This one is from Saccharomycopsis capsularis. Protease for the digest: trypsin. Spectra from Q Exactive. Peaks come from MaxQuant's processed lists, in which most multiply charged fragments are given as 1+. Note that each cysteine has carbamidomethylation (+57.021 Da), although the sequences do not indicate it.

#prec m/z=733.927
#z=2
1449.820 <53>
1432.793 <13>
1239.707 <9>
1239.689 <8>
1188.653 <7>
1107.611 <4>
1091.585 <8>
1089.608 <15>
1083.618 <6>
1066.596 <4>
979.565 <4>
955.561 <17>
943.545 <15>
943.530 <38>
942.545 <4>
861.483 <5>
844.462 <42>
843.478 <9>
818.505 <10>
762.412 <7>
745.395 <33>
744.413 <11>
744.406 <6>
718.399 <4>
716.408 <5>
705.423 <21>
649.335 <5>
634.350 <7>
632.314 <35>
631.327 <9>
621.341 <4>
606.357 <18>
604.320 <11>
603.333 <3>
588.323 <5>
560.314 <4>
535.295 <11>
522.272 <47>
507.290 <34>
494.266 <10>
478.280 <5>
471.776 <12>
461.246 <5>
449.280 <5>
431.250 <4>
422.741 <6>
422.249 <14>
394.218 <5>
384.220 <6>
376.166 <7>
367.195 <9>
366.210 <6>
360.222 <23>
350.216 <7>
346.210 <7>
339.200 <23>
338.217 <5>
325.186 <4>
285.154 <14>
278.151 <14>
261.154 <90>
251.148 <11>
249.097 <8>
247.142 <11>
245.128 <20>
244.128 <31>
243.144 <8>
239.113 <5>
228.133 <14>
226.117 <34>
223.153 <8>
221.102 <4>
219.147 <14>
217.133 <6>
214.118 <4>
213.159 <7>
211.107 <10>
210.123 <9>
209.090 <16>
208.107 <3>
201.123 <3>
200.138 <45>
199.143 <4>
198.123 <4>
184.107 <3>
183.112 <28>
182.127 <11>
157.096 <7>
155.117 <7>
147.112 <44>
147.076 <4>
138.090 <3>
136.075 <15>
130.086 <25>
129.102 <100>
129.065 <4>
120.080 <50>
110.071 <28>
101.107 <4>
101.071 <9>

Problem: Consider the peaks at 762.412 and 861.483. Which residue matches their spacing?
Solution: The gap comes to 99.071. The residue that fits is valine (V), residue mass 99.068.

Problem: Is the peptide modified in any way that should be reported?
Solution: No, nothing to report.

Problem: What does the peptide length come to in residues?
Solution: It contains 13 residues.

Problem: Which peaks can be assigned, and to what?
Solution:
147.112 y1 +K
261.154 y2 +N
360.222 y3 +V
507.290 y4 +F
606.357 y5 +V
705.423 y6 +V
818.505 y7 +L
955.561 y8 +H
478.280 y8²⁺
1083.618 y9 +Q
1239.707 y11 +GV
228.133 b2 +QV
285.154 b3 +G
384.220 b4 +V
649.335 b6 +QH
762.412 b7 +L
861.483 b8 +V
431.250 b8²⁺
1107.611 b10 +VF
129.102 y1-H2O
130.086 y1-NH3
243.144 y2-H2O
244.128 y2-NH3
1066.596 y9-NH3
210.123 b2-H2O
211.107 b2-NH3
366.210 b4-H2O
367.195 b4-NH3
494.266 b5-H2O
631.327 b6-H2O
632.314 b6-NH3
744.413 b7-H2O
745.395 b7-NH3
843.478 b8-H2O
844.462 b8-NH3
422.249 b8-H2O²⁺
422.741 b8-NH3²⁺
942.545 b9-H2O
943.530 b9-NH3
471.776 b9-H2O²⁺
1089.608 b10-H2O
101.071 a1
200.138 a2
621.341 a6
157.096 VG internal
199.143 VV internal
213.159 LV internal
214.118 VN internal
219.147 VF-CO internal
223.153 HL-CO internal
247.142 VF internal
251.148 HL internal
346.210 VVF internal
350.216 HLV internal
449.280 HLVV internal
101.107 Imm-K
110.071 Imm-H
120.080 Imm-F

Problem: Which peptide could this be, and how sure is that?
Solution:
1) QVGVQHLVVFVNK (99%)